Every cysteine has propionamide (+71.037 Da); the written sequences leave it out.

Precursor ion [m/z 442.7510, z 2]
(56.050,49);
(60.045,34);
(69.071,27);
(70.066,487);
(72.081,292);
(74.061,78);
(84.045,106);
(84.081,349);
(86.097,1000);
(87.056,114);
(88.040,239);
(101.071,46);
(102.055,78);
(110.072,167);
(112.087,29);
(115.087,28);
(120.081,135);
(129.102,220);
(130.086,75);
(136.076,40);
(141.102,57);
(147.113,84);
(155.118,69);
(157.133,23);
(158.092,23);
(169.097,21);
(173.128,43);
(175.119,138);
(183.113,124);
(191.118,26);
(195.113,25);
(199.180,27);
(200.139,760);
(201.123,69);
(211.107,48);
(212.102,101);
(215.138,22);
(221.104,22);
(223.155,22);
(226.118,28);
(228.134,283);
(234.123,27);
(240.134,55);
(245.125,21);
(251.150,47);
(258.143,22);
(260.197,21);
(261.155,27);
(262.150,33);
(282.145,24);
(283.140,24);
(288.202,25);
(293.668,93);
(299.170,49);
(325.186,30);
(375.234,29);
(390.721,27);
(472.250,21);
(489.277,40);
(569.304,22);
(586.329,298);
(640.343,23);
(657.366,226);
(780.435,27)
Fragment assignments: 60.05 imm(S), 70.07 imm(P), 86.10 imm(L/I), 87.06 a1, 112.09 imm(R-NH3), 141.10 internal AP-CO, 158.09 y1-NH3, 169.10 internal AP, 173.13 internal IS-CO, 175.12 y1, 183.11 internal IS-H2O, 200.14 a2, 201.12 internal IS, 211.11 b2-NH3, 212.10 internal PN, 228.13 b2, 245.13 y2-NH3, 262.15 y2, 282.15 b3-NH3, 283.14 internal APN, 293.67 y5++, 299.17 b3, 325.19 internal PNI, 375.23 y3, 472.25 y4-NH3, 489.28 y4, 569.30 y5-NH3, 586.33 y5, 640.34 y6-NH3, 657.37 y6
Sequence: NIAPNISR
Probability: 99%
Elemental formula: C37H65N13O12
Matched intensity: 63%
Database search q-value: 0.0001
Taxon: Homo sapiens
Precursor neutral mass: 883.487 Da
Order not shown by the fragments: N1-I2

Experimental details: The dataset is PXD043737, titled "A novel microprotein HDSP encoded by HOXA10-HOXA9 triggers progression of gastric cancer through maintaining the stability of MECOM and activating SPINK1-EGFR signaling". The analysed material came from Homo sapiens. enzyme=trypsin. Fragment spectra were generated by HCD and measured on Q Exactive HF.